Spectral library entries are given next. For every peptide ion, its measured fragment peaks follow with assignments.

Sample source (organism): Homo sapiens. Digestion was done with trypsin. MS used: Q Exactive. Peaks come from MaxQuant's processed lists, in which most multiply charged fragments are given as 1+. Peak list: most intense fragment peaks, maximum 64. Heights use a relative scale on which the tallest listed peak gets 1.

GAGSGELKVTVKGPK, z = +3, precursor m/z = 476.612
m_z = 101.071 intensity = 0.40 assignment = a2
m_z = 102.055 intensity = 0.04 assignment = imm(E)
m_z = 110.071 intensity = 0.16
m_z = 120.080 intensity = 0.05
m_z = 126.055 intensity = 0.04
m_z = 129.065 intensity = 0.29 assignment = b2
m_z = 129.102 intensity = 0.39 assignment = y1-H2O
m_z = 130.086 intensity = 0.06 assignment = y1-NH3
m_z = 136.075 intensity = 0.05
m_z = 143.117 intensity = 0.04
m_z = 147.112 intensity = 0.11 assignment = y1
m_z = 149.044 intensity = 0.04
m_z = 154.049 intensity = 0.03
m_z = 161.091 intensity = 0.03
m_z = 167.055 intensity = 0.10
m_z = 171.076 intensity = 0.04
m_z = 173.128 intensity = 0.04 assignment = internal VT-CO
m_z = 175.118 intensity = 0.08
m_z = 183.148 intensity = 0.05
m_z = 186.087 intensity = 0.03 assignment = b3
m_z = 189.086 intensity = 0.12
m_z = 201.123 intensity = 0.03 assignment = internal VT
m_z = 217.081 intensity = 0.05
m_z = 221.083 intensity = 0.06
m_z = 223.155 intensity = 0.06
m_z = 225.042 intensity = 0.07
m_z = 226.154 intensity = 0.05 assignment = y2-H2O
m_z = 239.094 intensity = 0.14
m_z = 244.165 intensity = 0.07 assignment = y2
m_z = 262.151 intensity = 0.03
m_z = 295.103 intensity = 0.04
m_z = 299.062 intensity = 0.04
m_z = 355.072 intensity = 0.03
m_z = 369.120 intensity = 0.20
m_z = 414.916 intensity = 0.03 assignment = y12^3
m_z = 417.245 intensity = 0.03
m_z = 429.282 intensity = 0.04 assignment = y4
m_z = 444.214 intensity = 0.03
m_z = 464.931 intensity = 0.04
m_z = 467.261 intensity = 0.03
m_z = 478.244 intensity = 0.03
m_z = 582.394 intensity = 0.03
m_z = 629.397 intensity = 0.09 assignment = y6
m_z = 701.395 intensity = 0.07
m_z = 704.417 intensity = 0.03
m_z = 728.469 intensity = 0.07 assignment = y7
m_z = 742.409 intensity = 0.06
m_z = 771.397 intensity = 0.03
m_z = 814.473 intensity = 0.04
m_z = 823.433 intensity = 0.04
m_z = 839.457 intensity = 0.13
m_z = 856.562 intensity = 0.07 assignment = y8
m_z = 955.481 intensity = 0.10
m_z = 969.642 intensity = 0.10 assignment = y9
m_z = 996.546 intensity = 0.05
m_z = 1155.706 intensity = 0.18 assignment = y11
m_z = 1184.635 intensity = 0.05
m_z = 1224.735 intensity = 0.05 assignment = y12-H2O
m_z = 1242.741 intensity = 0.14 assignment = y12
m_z = 1281.753 intensity = 0.16 assignment = y13-H2O
m_z = 1299.760 intensity = 1.00 assignment = y13
m_z = 1329.737 intensity = 0.05
m_z = 1352.791 intensity = 0.05 assignment = y14-H2O
m_z = 1374.771 intensity = 0.03
Confidence: 0.99

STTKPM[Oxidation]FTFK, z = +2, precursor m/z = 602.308
m_z = 101.071 intensity = 0.06
m_z = 102.055 intensity = 0.05
m_z = 110.071 intensity = 0.11
m_z = 116.070 intensity = 0.07
m_z = 120.080 intensity = 0.52 assignment = imm(F)
m_z = 129.102 intensity = 0.85 assignment = y1-H2O
m_z = 130.086 intensity = 0.14 assignment = y1-NH3
m_z = 136.075 intensity = 0.38
m_z = 143.081 intensity = 0.13
m_z = 143.117 intensity = 0.06
m_z = 147.112 intensity = 0.27 assignment = y1
m_z = 155.080 intensity = 0.06
m_z = 161.091 intensity = 0.11 assignment = a2
m_z = 171.076 intensity = 0.08 assignment = b2-H2O
m_z = 171.112 intensity = 0.05
m_z = 173.128 intensity = 0.09
m_z = 175.118 intensity = 0.20
m_z = 183.148 intensity = 0.05
m_z = 189.086 intensity = 0.12 assignment = b2
m_z = 191.117 intensity = 0.21
m_z = 201.122 intensity = 0.05
m_z = 212.138 intensity = 0.09
m_z = 219.080 intensity = 0.07
m_z = 219.112 intensity = 0.35
m_z = 223.107 intensity = 0.04
m_z = 226.118 intensity = 0.04
m_z = 230.149 intensity = 0.15
m_z = 235.144 intensity = 0.04
m_z = 250.118 intensity = 0.08
m_z = 290.150 intensity = 0.08
m_z = 395.227 intensity = 0.06 assignment = y3
m_z = 413.230 intensity = 0.06
m_z = 428.251 intensity = 0.06
m_z = 448.749 intensity = 0.06
m_z = 513.314 intensity = 0.26
m_z = 584.293 intensity = 0.05
m_z = 593.306 intensity = 0.08 assignment = parent-H2O^2
m_z = 594.366 intensity = 0.05
m_z = 614.361 intensity = 0.19
m_z = 685.404 intensity = 0.06
m_z = 722.385 intensity = 0.23 assignment = y6-CH4SO
m_z = 742.419 intensity = 0.29
m_z = 763.347 intensity = 0.05
m_z = 786.382 intensity = 0.32 assignment = y6
m_z = 843.466 intensity = 0.45
m_z = 874.435 intensity = 0.09
m_z = 914.474 intensity = 0.06 assignment = y7
m_z = 914.498 intensity = 0.30
m_z = 926.407 intensity = 0.17
m_z = 951.532 intensity = 0.09 assignment = y8-CH4SO
m_z = 967.525 intensity = 0.09
m_z = 985.537 intensity = 0.21
m_z = 1015.519 intensity = 0.10
m_z = 1015.526 intensity = 0.11 assignment = y8
m_z = 1069.544 intensity = 0.04
m_z = 1121.596 intensity = 0.08
m_z = 1127.576 intensity = 0.08
m_z = 1139.607 intensity = 0.42
m_z = 1201.678 intensity = 1.00
m_z = 1203.609 intensity = 0.84 assignment = parent
m_z = 1258.606 intensity = 0.05
m_z = 1319.668 intensity = 0.07
m_z = 1359.664 intensity = 0.14
m_z = 1522.727 intensity = 0.05
Confidence: 0.99